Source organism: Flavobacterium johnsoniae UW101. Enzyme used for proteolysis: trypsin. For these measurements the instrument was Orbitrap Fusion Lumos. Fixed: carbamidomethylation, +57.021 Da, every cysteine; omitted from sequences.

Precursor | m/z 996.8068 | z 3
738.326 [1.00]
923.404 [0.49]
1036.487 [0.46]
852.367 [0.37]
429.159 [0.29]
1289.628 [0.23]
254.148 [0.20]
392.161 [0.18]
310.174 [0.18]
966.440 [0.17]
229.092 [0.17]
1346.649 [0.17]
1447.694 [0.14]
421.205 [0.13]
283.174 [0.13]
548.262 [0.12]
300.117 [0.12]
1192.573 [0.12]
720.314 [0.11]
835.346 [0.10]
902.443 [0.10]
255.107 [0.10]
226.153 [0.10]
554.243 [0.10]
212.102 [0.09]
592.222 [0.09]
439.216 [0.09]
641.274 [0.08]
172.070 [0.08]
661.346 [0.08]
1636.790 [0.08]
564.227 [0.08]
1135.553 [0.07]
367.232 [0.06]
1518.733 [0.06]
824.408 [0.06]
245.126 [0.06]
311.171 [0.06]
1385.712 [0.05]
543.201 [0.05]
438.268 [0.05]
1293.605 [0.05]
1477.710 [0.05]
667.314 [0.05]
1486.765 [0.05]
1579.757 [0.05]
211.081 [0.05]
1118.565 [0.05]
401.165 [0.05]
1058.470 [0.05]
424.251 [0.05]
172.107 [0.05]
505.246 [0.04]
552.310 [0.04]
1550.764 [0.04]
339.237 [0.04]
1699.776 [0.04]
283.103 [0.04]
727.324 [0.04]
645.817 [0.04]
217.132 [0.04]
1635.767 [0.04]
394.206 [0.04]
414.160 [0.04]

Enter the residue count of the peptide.
It has 28 residues.

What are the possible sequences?
GNGASM[+15.9949]YIRPFM[+15.9949]IATGPGVIANPSDEYK
Match confidence: very high
Could also be: none close

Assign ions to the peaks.
y6 = 738.326 | y8 = 923.404 | y9 = 1036.487 | y7 = 852.367 | int. PSDE = 429.159 | y12 = 1289.628 | int. PGV = 254.148 | int. PFM[+15.9949] = 392.161 | y2 = 310.174 | b9 = 966.440 | b3 = 229.092 | y13 = 1346.649 | y14 = 1447.694 | y3-H2O = 421.205 | int. RPFM[+15.9949] = 548.262 | int. PSD = 300.117 | y11 = 1192.573 | y6-H2O = 720.314 | y7-NH3 = 835.346 | b9-CH4SO = 902.443 | y4 = 554.243 | int. NP = 212.102 | int. PSDEY = 592.222 | y3 = 439.216 | y5 = 641.274 | b2 = 172.070 | y10 = 1135.553 | int. PGVI = 367.232 | y15 = 1518.733 | int. PF = 245.126 | int. GPGV = 311.171 | int. PGVIA = 438.268 | b14-CH4SO = 1477.710 | b3-H2O = 211.081 | int. PFM[+15.9949]I = 505.246 | int. PGVIAN = 552.310 | b16 = 1699.776 | b4-NH3 = 283.103 | b13-NH3++ = 727.324 | int. PF-CO = 217.132 | int. NPSD = 414.160

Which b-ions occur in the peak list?
b2, b3, b9 and b16.

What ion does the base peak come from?
What appears at m/z 738.326 is y6, namely the last 6 residues (PSDEYK), charge 1+.